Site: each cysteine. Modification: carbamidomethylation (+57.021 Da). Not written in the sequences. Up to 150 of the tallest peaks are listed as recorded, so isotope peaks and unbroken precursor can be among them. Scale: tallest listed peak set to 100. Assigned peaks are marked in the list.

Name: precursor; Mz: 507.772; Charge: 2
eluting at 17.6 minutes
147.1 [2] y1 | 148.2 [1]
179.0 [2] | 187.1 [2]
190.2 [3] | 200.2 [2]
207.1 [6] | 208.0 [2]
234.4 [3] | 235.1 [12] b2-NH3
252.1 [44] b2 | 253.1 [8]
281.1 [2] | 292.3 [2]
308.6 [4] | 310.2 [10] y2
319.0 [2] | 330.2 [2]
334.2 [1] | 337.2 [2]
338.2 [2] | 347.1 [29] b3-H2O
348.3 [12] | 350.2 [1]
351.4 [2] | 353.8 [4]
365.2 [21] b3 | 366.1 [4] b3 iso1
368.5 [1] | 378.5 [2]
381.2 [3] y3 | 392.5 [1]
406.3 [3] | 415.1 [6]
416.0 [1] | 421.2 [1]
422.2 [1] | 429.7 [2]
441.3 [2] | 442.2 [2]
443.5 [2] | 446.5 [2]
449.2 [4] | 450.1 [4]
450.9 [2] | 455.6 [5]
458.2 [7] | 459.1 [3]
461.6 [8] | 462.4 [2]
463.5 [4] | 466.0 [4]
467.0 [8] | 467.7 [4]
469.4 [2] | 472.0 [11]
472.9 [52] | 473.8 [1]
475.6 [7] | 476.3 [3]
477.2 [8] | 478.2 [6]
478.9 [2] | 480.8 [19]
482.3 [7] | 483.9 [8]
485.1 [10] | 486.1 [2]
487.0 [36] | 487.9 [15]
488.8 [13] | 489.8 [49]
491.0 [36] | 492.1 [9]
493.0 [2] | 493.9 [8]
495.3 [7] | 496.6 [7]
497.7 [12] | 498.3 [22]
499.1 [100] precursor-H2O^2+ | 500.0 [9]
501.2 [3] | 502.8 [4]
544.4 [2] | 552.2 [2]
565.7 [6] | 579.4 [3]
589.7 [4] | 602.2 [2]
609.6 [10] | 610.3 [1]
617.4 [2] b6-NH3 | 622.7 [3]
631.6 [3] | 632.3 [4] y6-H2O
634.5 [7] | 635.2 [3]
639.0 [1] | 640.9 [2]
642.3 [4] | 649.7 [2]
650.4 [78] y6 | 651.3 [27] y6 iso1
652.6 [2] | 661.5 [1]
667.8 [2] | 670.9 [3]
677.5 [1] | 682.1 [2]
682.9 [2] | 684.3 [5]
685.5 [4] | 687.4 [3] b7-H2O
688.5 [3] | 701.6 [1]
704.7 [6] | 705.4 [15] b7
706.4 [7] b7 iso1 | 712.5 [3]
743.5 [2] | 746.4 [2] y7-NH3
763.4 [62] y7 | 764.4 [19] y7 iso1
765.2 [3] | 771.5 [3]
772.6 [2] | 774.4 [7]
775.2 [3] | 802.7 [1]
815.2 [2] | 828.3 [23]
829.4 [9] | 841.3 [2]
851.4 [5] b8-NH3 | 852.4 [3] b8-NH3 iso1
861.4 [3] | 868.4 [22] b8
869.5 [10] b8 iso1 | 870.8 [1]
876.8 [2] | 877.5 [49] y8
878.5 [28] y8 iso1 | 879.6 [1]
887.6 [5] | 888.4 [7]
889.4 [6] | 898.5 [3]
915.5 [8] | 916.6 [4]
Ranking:
#1 HNIPTAAYK | confident
Chemical formula: C46H71N13O13 | Calculated monoisotopic mass: 1013.5294 Da | Share of listed intensity explained: 44% | Cleavages seen: 6 of 8 | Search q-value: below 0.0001 | Protein: Phosphoribosylamine--glycine ligase (purD, A0AAC9W3Q1) | Protein positions: 113-121

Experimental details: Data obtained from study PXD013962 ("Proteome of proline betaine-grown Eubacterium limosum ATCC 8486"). Origin (species): Eubacterium limosum. Recorded for this sample: strain: ATCC 8486; material: cells; medium: defined medium with 50 mM proline betaine; treatment: growth substrate proline betaine. Peptides were produced with trypsin as the protease. Instrument: Orbitrap Fusion. MS2 resolution: low (0.5 m/z tolerance).